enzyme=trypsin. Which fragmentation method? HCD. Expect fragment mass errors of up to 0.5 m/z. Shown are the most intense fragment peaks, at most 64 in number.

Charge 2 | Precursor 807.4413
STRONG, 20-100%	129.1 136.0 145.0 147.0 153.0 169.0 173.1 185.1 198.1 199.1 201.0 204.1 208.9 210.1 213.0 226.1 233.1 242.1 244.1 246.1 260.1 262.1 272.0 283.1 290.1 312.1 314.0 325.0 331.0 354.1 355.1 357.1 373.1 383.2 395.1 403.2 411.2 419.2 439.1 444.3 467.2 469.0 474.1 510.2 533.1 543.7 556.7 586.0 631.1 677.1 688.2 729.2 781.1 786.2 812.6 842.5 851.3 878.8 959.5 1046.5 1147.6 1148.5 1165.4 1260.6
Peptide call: [+57.0215]-APQLTSAELIDLTGK [leaning]
Precursor neutral mass: 1612.868 Da
Peaks accounted for:
b2 226.1
b1 or y1-H2O 129.1
y5 533.1
y11 1147.6
b4 467.2
b3 354.1
y2 204.1
y12 1260.6
a2 198.1
y11 iso1 1148.5
y1 147.0
y10 1046.5
y9 959.5